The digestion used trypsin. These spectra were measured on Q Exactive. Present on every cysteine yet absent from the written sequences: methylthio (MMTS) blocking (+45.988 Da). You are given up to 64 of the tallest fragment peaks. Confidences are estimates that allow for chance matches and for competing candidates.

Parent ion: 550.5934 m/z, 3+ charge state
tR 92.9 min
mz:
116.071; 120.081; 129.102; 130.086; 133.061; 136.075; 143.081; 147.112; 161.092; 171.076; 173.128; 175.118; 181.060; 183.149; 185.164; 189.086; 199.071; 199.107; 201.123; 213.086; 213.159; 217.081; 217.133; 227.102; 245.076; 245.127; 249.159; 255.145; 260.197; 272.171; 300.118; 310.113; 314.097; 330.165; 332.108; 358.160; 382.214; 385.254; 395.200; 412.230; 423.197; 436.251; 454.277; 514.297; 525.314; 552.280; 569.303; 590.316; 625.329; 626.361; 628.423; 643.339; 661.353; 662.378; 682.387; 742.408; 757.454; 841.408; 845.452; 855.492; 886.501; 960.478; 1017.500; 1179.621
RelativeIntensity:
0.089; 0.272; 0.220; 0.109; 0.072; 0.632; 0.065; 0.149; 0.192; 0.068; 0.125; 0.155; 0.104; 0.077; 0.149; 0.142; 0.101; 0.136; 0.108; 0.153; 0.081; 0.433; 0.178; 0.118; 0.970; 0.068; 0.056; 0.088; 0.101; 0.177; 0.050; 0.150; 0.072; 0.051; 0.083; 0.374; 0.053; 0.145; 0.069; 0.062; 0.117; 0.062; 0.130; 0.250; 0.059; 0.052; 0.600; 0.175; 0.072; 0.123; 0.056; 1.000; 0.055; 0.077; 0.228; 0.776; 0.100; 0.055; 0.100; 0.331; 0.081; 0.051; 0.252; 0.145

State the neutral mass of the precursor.
In daltons, 1648.758, from (m/z − 1.00728) × 3.

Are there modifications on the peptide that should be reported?
The answer is yes: deamidation on N11.

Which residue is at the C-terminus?
K = lysine.

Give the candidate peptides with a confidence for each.
TSEDSIGDYLN[+0.9840]GHIK
Conf.: almost certain

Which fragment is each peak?
y1 147.112, y2 260.197, y4 454.277, y5 569.303, y6 682.387, y7 845.452, y8 960.478, y9 1017.500, b2 189.086, y1-H2O 129.102, y1-NH3 130.086, y5-NH3 552.280, b2-H2O 171.076, b3-H2O 300.118, a2 161.092, N[+0.9840]GH internal 310.113, SED-H2O internal 314.097, SED internal 332.108, LN[+0.9840]GH internal 423.197, imm Y 136.075

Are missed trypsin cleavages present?
No missed sites.

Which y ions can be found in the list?
y1, y2, y4, y5, y6, y7, y8 and y9.